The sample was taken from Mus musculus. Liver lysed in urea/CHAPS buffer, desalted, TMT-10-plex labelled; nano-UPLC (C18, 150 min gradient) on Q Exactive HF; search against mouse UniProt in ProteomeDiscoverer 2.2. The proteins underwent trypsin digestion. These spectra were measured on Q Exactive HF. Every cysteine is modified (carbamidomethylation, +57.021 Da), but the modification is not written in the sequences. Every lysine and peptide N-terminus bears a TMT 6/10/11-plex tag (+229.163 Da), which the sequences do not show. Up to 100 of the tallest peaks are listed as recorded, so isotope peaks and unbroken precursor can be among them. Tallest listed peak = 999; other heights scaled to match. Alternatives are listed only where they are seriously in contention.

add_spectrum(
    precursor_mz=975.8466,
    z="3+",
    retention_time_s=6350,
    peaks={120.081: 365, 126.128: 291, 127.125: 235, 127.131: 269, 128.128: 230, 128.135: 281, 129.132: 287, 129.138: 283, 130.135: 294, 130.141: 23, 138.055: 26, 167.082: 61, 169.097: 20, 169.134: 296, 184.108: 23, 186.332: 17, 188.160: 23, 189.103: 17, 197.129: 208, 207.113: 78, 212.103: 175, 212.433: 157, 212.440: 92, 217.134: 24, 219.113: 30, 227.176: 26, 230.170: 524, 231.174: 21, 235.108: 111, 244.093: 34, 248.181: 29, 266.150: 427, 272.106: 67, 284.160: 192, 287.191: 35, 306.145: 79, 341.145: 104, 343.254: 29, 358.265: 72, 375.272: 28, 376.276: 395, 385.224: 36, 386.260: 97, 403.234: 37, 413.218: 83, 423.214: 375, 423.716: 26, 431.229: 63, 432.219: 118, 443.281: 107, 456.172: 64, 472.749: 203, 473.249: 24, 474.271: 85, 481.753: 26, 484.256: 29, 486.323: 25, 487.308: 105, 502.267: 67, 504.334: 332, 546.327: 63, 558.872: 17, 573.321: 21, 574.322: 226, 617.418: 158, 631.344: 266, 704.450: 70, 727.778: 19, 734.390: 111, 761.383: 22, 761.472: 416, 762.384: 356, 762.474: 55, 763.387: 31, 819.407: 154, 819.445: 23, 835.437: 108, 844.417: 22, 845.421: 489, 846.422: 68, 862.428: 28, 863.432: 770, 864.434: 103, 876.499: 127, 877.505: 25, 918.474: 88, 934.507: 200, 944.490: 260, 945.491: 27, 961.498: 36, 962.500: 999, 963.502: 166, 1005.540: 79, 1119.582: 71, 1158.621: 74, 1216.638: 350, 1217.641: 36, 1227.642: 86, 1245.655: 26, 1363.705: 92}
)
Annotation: 376.276 (y1 +K), 504.334 (y2 +Q), 617.418 (y3 +L), 704.450 (y4 +S), 761.472 (y5 +G), 876.499 (y6 +D), 1005.540 (y7 +E), 1119.582 (y8 +N), 1216.638 (y9 +P), 1363.705 (y10 +F), 287.191 (b1 +G), 386.260 (b2 +V), 443.281 (b3 +G), 574.322 (b4 +M), 631.344 (b5 +G), 762.384 (b6 +M), 863.432 (b7 +T), 962.500 (b8 +V), 1158.621 (b10 +PV), 1245.655 (b11 +S), 486.323 (y2-H2O), 487.308 (y2-NH3), 845.421 (b7-H2O), 944.490 (b8-H2O), 1227.642 (b11-H2O), 358.265 (a2), 546.327 (a4), 734.390 (a6), 835.437 (a7), 934.507 (a8), 169.134 (int(VP-CO)), 184.108 (int(PN-CO)), 197.129 (int(VP)), 207.113 (int(SF-CO)), 212.103 (int(PN)), 219.113 (int(FA)), 235.108 (int(SF)), 244.093 (int(NE)), 266.150 (int(PVS-H2O)), 284.160 (int(PVS)), 306.145 (int(SFA)), 341.145 (int(PNE)), 431.229 (int(PVSF)), 456.172 (int(PNED)), 502.267 (int(PVSFA)), 120.081 (imm F), 230.170 (cleaved tag), 126.128 (tag reporter), 127.125 (tag reporter), 127.131 (tag reporter), 128.128 (tag reporter), 128.135 (tag reporter), 129.132 (tag reporter), 129.138 (tag reporter), 130.135 (tag reporter), 130.141 (tag reporter), 231.174 (cleaved tag 13C), 762.474 (y5 13C), 763.387 (b6 13C), 846.422 (b7-H2O 13C), 864.434 (b7 13C), 877.505 (y6 13C), 945.491 (b8-H2O 13C), 963.502 (b8 13C), 1217.641 (y9 13C)
Shortlist:
1. GVGMGMTVPVSFAVFPNEDGSLQK (confident, 99%)
Modifications: only the fixed ones | Theoretical neutral mass: 2924.5182 Da | Precursor error: -0.1 ppm | Matched intensity: 85% | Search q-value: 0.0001 | Taxon: Mus musculus | Precursor neutral mass: 2924.518 Da | Order not shown by the fragments: P9-V10, F12-V14